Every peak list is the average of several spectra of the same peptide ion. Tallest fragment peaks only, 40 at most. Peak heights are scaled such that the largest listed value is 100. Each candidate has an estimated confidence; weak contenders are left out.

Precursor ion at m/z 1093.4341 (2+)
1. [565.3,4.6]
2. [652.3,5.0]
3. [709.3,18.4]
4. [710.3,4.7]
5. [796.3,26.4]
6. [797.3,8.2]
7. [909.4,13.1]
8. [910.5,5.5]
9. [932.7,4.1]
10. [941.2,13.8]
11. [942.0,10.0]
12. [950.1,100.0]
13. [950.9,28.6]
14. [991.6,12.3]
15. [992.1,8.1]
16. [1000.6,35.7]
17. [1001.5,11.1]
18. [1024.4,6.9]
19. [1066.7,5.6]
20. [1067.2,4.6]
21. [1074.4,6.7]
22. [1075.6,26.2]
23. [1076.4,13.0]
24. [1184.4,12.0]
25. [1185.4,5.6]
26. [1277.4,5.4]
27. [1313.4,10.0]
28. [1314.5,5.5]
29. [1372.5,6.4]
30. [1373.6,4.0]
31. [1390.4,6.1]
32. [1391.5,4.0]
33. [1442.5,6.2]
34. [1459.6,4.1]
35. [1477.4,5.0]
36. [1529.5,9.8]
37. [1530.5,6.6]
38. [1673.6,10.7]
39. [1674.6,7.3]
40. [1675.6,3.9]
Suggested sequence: GETPQGSSEEC[Carbamidomethyl]DLSGSC[Carbamidomethyl]TER - 0.99
Monoisotopic mass: 2184.8536 Da
Share of listed intensity explained: 71%
Protein: Sodium-dependent phosphate transport protein 2C (Slc34a3, Q8K4R8)
Protein positions: 279-298
Organism: Rattus norvegicus
Stretches of unproven order: G1-E2, P4-Q5, G6-S7, C17-R20
Ions assigned:
1. [565.3,4.6] = y4
2. [652.3,5.0] = y5
3. [709.3,18.4] = y6
4. [710.3,4.7] = y6 13C
5. [796.3,26.4] = y7
6. [797.3,8.2] = y7 13C
7. [909.4,13.1] = y8
8. [910.5,5.5] = y8 13C
9. [932.7,4.1] = ?
10. [941.2,13.8] = ?
11. [942.0,10.0] = ?
12. [950.1,100.0] = y17++
13. [950.9,28.6] = ?
14. [991.6,12.3] = y18-H2O++
15. [992.1,8.1] = ?
16. [1000.6,35.7] = y18++
17. [1001.5,11.1] = ?
18. [1024.4,6.9] = y9
19. [1066.7,5.6] = ?
20. [1067.2,4.6] = ?
21. [1074.4,6.7] = ?
22. [1075.6,26.2] = ?
23. [1076.4,13.0] = ?
24. [1184.4,12.0] = y10
25. [1185.4,5.6] = y10 13C
26. [1277.4,5.4] = b12
27. [1313.4,10.0] = y11
28. [1314.5,5.5] = y11 13C
29. [1372.5,6.4] = b13-H2O
30. [1373.6,4.0] = ?
31. [1390.4,6.1] = b13
32. [1391.5,4.0] = b13 13C
33. [1442.5,6.2] = y12
34. [1459.6,4.1] = b14-H2O
35. [1477.4,5.0] = b14
36. [1529.5,9.8] = y13
37. [1530.5,6.6] = y13 13C
38. [1673.6,10.7] = y15
39. [1674.6,7.3] = y15 13C
40. [1675.6,3.9] = ?

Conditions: Derived from Rattus norvegicus. The technique used to fragment the peptides was CID. Fragment masses are of low resolution, good to about 0.5 m/z.